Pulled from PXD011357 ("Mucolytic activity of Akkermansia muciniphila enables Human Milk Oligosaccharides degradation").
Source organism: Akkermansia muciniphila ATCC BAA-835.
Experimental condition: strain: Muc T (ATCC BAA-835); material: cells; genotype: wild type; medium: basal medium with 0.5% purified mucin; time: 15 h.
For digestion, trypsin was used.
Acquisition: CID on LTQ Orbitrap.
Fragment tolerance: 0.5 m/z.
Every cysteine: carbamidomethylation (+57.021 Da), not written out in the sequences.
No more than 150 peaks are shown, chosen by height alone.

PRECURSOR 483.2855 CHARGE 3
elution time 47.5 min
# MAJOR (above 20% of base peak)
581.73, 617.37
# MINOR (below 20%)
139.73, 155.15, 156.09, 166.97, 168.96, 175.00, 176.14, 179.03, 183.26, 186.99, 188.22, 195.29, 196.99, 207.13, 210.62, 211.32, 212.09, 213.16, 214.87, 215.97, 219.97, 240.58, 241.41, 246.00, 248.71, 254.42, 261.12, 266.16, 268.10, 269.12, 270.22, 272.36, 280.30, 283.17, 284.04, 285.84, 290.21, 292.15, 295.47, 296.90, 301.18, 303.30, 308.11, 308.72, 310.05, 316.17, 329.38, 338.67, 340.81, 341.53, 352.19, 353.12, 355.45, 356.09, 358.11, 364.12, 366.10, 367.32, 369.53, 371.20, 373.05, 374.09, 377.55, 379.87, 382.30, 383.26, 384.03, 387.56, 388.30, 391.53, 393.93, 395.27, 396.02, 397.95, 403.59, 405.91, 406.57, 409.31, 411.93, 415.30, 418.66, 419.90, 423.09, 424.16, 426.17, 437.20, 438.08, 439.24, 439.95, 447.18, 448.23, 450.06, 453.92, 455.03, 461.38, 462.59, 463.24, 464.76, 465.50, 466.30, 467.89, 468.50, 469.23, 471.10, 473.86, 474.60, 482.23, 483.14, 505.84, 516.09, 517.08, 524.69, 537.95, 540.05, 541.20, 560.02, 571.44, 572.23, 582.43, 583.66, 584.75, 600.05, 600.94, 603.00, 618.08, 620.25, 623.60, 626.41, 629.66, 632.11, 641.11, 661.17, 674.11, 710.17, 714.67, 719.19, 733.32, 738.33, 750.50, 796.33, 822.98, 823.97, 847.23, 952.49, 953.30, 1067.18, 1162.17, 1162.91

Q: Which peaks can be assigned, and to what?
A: 581.73 = y9++; 617.37 = y10++ +A; 214.87 = b2 +TL; 186.99 = a2; 411.93 = y10+++ or y6++

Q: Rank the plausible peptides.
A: {"TLAPIELWHVLR": "confident"}